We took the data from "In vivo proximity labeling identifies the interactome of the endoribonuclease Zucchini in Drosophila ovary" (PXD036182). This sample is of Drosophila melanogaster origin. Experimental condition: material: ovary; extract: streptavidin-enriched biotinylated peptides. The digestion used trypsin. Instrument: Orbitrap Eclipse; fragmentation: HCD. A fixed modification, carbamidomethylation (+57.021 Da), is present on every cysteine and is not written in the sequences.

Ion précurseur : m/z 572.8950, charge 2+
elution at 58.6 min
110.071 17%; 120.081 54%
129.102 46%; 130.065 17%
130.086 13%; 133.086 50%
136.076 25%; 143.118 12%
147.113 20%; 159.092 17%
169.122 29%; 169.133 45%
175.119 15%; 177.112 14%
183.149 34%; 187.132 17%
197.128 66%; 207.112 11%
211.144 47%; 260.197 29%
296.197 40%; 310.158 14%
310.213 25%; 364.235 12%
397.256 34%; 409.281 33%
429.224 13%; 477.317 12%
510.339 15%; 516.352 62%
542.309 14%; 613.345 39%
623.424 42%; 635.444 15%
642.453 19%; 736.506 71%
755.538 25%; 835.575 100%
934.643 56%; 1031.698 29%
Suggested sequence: LPVVLILHLK
Confidence: 99%
Elemental formula: C57H101N13O11
Calculated monoisotopic mass: 1143.7744 Da
Bonds covered: 9 of 9
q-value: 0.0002
Protein match: ubiquitinyl hydrolase 1 (Usp10, Q9W0L7)
Location: 1369-1378
Organism: Drosophila melanogaster
Precursor neutral mass: 1143.775 Da
Residues the ladder does not order: none
Annotated peaks:
835.575 → y7
736.506 → y6
197.128 → internal-PV
516.352 → y9²⁺
934.643 → y8
211.144 → b2
129.102 → y1-H2O
169.133 → internal-PV-CO
623.424 → y5
296.197 → internal-PVV
397.256 → y3
183.149 → a2
409.281 → b4
1031.698 → y9
260.197 → y2
310.213 → b3
147.113 → y1
110.071 → immonium H
510.339 → y4
635.444 → b6
130.086 → y1-NH3
364.235 → internal-ILH
477.317 → internal-LILH